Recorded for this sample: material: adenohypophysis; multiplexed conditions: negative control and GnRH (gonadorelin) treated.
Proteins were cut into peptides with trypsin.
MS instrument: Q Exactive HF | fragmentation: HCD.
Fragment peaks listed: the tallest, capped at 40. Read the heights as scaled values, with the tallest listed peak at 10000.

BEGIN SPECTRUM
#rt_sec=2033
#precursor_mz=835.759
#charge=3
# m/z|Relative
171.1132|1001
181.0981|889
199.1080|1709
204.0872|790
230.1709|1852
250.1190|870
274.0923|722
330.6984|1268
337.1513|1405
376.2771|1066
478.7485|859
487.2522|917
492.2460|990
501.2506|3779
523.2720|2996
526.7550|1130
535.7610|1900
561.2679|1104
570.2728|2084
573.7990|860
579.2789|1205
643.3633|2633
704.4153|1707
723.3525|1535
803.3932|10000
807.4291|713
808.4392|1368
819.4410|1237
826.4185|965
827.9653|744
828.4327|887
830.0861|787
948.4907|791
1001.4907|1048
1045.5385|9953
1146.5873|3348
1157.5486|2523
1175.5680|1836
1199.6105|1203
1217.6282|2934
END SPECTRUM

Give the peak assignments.
704.42 (y4), 819.44 (y5), 948.49 (y6), 1045.54 (y7), 523.27 (y7(2+)), 1146.59 (y8), 573.80 (y8(2+)), 1217.63 (y9), 643.36 (b4), 803.39 (b5), 1001.49 (b7), 1175.57 (b9), 1199.61 (y9-18), 1157.55 (b9-18), 830.09 (p-17(3+)), 171.11 (int PT-28), 181.10 (int PT-18), 199.11 (int PT), 828.43 (int PEDK[TMT6plex]E), 230.17 (whole tag)

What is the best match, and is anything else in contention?
  [TMT6plex]-AINDC[Carbamidomethyl]PTSSLATPEDK[TMT6plex]EQA	almost certain

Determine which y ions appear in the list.
y4, y5, y6, y7, y8 and y9.

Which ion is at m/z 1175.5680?
mz=1175.5680; ion=b9; description=the first 9 residues (AINDCPTSS), charge 1+

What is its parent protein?
Prolactin (Prl, P01237), residues 81 to 99 (shared; other genes: 1).